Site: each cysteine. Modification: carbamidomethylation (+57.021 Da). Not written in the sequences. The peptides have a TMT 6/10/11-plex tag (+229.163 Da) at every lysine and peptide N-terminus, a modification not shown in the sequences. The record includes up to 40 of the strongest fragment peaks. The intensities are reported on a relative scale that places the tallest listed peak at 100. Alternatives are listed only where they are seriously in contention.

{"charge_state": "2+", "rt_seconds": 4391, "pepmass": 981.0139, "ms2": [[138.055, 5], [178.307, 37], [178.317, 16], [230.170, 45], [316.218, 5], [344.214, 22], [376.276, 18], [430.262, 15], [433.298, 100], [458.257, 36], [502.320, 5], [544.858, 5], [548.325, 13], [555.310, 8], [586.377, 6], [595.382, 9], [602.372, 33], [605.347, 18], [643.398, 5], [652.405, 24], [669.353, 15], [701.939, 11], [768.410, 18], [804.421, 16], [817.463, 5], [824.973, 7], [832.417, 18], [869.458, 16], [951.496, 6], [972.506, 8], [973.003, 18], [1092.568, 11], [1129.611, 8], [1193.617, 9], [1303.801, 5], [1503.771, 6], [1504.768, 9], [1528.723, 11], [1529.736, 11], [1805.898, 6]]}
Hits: {"NNPNYFLTYGN[+0.9840]GK": "99%"}
Molecular formula: C84[13C]8H135N19[15N]2O26
Residues whose order the peaks leave open: F6-L7
Ions assigned:
| m/z | ion |
|---|---|
| 230.170 | cleaved tag |
| 316.218 | a1 |
| 344.214 | b1 |
| 376.276 | y1 |
| 430.262 | a2 |
| 433.298 | y2 |
| 458.257 | b2 |
| 548.325 | y3 |
| 555.310 | b3 |
| 605.347 | y4 |
| 669.353 | b4 |
| 768.410 | y5 |
| 804.421 | a5 |
| 832.417 | b5 |
| 869.458 | y6 |
| 972.506 | precursor-17^2 |
| 973.003 | precursor-17^2 13C |
| 1092.568 | b7 |
| 1129.611 | y8 |
| 1193.617 | b8 |
| 1503.771 | y11 |
| 1504.768 | y11 13C |
| 1528.723 | b11 |
| 1529.736 | b11 13C |

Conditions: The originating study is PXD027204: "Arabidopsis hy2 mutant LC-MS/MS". The sample analysed here came from Arabidopsis thaliana. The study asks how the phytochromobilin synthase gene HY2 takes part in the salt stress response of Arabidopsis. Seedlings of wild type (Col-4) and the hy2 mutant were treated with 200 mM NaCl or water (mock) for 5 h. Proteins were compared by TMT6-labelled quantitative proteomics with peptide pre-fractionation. The sample: strain: Col-4; material: seedlings; genotype: wild type; medium: half-strength Murashige and Skoog, 1% sucrose, agar; fraction: 5. Digested with trypsin. Instrument used: Orbitrap Fusion Lumos. Fragmentation used: HCD.